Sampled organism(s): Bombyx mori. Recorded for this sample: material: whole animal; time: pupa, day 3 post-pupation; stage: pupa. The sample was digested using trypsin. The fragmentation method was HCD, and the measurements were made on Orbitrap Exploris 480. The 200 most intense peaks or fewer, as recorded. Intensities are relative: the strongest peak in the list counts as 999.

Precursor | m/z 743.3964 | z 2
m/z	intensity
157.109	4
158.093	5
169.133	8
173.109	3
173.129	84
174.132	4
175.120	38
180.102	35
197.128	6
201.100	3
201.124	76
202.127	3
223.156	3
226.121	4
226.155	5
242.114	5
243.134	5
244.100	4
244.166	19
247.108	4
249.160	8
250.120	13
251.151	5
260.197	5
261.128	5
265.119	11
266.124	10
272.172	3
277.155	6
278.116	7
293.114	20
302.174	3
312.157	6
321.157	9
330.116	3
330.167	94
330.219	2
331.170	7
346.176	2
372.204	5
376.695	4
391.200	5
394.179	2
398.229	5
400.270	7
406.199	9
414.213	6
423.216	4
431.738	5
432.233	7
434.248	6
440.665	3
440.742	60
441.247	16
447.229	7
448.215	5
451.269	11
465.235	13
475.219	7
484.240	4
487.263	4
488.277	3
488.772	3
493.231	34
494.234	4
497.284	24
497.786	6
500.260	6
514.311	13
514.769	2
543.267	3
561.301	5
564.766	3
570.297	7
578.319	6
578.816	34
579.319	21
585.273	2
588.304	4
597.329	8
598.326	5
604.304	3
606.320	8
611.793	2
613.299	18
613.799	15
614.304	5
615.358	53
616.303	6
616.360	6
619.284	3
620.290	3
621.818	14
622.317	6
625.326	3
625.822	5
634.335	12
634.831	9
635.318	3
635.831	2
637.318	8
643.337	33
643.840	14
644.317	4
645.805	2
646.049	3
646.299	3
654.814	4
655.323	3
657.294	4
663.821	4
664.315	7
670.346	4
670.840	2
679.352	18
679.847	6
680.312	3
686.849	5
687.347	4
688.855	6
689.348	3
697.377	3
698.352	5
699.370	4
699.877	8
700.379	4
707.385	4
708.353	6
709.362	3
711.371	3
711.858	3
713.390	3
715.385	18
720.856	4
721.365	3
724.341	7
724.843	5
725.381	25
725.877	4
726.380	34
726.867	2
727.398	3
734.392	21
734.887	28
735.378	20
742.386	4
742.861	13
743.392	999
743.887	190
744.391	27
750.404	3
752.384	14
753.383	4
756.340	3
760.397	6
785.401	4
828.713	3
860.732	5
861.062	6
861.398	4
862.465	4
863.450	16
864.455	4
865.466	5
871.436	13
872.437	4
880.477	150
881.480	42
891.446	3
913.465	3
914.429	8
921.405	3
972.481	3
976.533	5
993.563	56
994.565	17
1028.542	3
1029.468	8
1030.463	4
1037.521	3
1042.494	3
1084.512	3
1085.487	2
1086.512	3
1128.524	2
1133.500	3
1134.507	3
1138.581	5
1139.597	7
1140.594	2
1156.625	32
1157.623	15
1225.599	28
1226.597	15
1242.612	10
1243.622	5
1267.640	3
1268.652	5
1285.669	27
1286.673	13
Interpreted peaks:
m/z 244.166: y2
m/z 400.270: y3
m/z 514.311: y4
m/z 615.358: y5
m/z 880.477: y7
m/z 440.742: y7^2
m/z 993.563: y8
m/z 497.284: y8^2
m/z 1156.625: y9
m/z 578.816: y9^2
m/z 1285.669: y10
m/z 643.337: y10^2
m/z 699.877: y11^2
m/z 201.124: b2
m/z 330.167: b3
m/z 493.231: b4
m/z 606.320: b5
m/z 871.436: b7
m/z 972.481: b8
m/z 621.818: b10^2
m/z 670.346: b11^2
m/z 226.155: y2-18
m/z 862.465: y7-18
m/z 863.450: y7-17
m/z 431.738: y7-18^2
m/z 432.233: y7-17^2
m/z 976.533: y8-17
m/z 488.277: y8-18^2
m/z 488.772: y8-17^2
m/z 1139.597: y9-17
m/z 570.297: y9-17^2
m/z 1268.652: y10-17
m/z 634.335: y10-18^2
m/z 312.157: b3-18
m/z 475.219: b4-18
m/z 588.304: b5-18
m/z 1225.599: b10-17
m/z 613.299: b10-17^2
m/z 173.129: a2
m/z 302.174: a3
m/z 465.235: a4
m/z 578.319: a5
m/z 734.392: prec-18^2
m/z 734.887: prec-17^2
m/z 743.392: prec^2
m/z 223.156: internal LH-28
m/z 243.134: internal LE
m/z 249.160: internal YL-28
m/z 251.151: internal LH
m/z 265.119: internal EY-28
m/z 266.124: internal HQ
m/z 277.155: internal YL
m/z 293.114: internal EY
m/z 406.199: internal LEY
m/z 414.213: internal YLH
m/z 500.260: internal QTNR
m/z 174.132: a2 13C
m/z 202.127: b2 13C
m/z 331.170: b3 13C
m/z 441.247: y7^2 13C
m/z 494.234: b4 13C
m/z 497.786: y8^2 13C
m/z 579.319: y9^2 13C
m/z 613.799: b10-17^2 13C
m/z 614.304: b10-17^2 13C2
m/z 616.360: y5 13C
m/z 622.317: b10^2 13C
m/z 634.831: y10-18^2 13C
m/z 643.840: y10^2 13C
m/z 700.379: y11^2 13C
m/z 743.887: prec^2 13C
m/z 744.391: prec^2 13C2
m/z 864.455: y7-17 13C
m/z 865.466: y7-17 13C2
m/z 872.437: b7 13C
m/z 881.480: y7 13C
m/z 994.565: y8 13C
m/z 1140.594: y9-17 13C
m/z 1157.623: y9 13C
m/z 1226.597: b10-17 13C
m/z 1286.673: y10 13C
Rank 1: SLEYLHQTNRPK
Certainty: very high
Chemical formula: C65H104N20O20 | Theoretical neutral mass: 1484.7736 Da | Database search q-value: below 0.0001